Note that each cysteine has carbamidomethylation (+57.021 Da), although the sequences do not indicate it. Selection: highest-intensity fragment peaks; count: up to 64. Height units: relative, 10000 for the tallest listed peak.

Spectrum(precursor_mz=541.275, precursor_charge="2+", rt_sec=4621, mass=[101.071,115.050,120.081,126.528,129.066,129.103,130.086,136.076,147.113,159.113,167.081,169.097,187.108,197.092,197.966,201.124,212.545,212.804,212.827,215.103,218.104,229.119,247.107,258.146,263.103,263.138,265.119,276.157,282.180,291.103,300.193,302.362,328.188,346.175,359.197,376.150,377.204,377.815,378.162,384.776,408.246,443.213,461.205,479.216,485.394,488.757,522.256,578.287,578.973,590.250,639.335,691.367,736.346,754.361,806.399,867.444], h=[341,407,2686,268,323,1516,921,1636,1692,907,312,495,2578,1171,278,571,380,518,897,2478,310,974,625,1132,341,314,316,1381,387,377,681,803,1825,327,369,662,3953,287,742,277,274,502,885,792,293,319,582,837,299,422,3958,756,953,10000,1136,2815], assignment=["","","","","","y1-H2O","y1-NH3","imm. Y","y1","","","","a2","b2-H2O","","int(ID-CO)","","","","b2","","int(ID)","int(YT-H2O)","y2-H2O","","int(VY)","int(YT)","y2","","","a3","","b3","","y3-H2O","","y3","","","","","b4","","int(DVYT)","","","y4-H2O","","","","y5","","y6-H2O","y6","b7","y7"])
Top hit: (+27.99)-SVIDVYTEK (probable)
Elemental formula: C48H76N10O18
Intensity explained: 73%
Bonds covered: 6 of 8
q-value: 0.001
Species: Saccharomyces cerevisiae
Neutral mass: 1080.535 Da

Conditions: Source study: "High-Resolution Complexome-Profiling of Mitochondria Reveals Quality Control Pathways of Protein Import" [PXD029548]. The origin of the sample is Saccharomyces cerevisiae. Recorded for this sample: material: isolated mitochondria; extract: digitonin-solubilised protein complexes, blue native gel slice; fraction: gel slice 113. Cleaved with trypsin. The instrument used was Orbitrap Exploris 480.